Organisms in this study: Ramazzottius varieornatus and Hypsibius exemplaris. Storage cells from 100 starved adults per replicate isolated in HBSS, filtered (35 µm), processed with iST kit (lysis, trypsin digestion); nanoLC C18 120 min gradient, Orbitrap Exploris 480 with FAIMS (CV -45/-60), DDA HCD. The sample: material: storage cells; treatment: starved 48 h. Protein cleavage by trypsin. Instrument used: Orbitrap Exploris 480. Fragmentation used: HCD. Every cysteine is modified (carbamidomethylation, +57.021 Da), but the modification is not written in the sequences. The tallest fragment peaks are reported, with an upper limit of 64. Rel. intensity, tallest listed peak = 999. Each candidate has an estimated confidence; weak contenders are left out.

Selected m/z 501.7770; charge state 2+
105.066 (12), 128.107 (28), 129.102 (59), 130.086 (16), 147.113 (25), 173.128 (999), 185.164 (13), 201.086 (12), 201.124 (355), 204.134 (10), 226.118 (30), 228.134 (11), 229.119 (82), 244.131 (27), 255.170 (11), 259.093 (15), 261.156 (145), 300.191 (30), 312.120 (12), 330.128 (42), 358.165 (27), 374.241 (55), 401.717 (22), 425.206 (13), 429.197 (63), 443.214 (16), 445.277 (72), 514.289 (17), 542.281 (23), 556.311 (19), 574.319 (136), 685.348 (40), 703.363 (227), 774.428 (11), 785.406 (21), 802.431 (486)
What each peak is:
- y(1) +K, 147.113
- y(2) +N, 261.156
- y(3) +L, 374.241
- y(4) +A, 445.277
- y(5) +E, 574.319
- y(6) +E, 703.363
- y(7) +V, 802.431
- y(7)²⁺, 401.717
- b(2) +SI, 201.124
- b(3) +V, 300.191
- y(1)-H2O, 129.102
- y(1)-NH3, 130.086
- y(2)-NH3, 244.131
- y(5)-H2O, 556.311
- y(6)-H2O, 685.348
- y(7)-NH3, 785.406
- a(2), 173.128
- EA internal, 201.086
- LN internal, 228.134
- VE internal, 229.119
- EE internal, 259.093
- EEA-H2O internal, 312.120
- EEA internal, 330.128
- VEEA internal, 429.197
- EEAL internal, 443.214
ID: SIVEEALNK - confident
Mods: none
Chemical formula: C43H75N11O16
Precursor error: +0.1 ppm
Explained intensity: 94%
Bonds covered: 7 of 8
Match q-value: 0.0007
Order not shown by the fragments: S1-I2